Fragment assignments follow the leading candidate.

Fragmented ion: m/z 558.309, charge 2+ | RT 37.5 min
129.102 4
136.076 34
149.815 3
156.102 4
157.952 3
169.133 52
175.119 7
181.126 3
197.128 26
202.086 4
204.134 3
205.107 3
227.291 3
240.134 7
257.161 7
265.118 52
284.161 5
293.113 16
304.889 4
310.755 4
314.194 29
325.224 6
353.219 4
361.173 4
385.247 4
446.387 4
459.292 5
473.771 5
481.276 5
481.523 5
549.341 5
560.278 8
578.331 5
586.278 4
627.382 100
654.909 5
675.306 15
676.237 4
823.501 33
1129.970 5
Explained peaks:
129.102  y1-H2O
136.076  Imm-Y
169.133  int(PV-CO)
197.128  int(PV)
240.134  int(PAA)
257.161  y2-H2O
265.118  a2
293.113  b2
314.194  y6^2
353.219  int(PAAI)
459.292  y4
481.276  int(PAAIQ)
549.341  int(PVPAAI)
627.382  y6
823.501  y8
Likeliest peptide: YEPVPAAIQK
How sure: highly likely, 90%
Next best: none
Modified residues: none
Chemical formula: C52H82N12O15
Calculated monoisotopic mass: 1114.6023 Da
Explained intensity: 76%
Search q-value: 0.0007
From protein: Elongation factor G (fusA, A0A2K8UCW1)
Organism: Candidatus Thiodictyon
Precursor neutral mass: 1114.603 Da
Stretches of unproven order: Y1-E2, P3-V4, P5-A6, A7-K10

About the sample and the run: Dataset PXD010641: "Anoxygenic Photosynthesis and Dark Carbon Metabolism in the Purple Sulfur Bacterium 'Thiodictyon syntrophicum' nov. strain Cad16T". Sample source (organism): Candidatus Thiodictyon syntrophicum str. Cad16. Experimental condition: strain: Cad16T; genome: GCA_002813775.1; material: cells from in situ dialysis bag culture; medium: autotrophic Pfennig's medium II; setting: Lake Cadagno chemocline, in situ. Proteins were subjected to digestion with trypsin. Fragmentation: HCD; instrument: Q Exactive.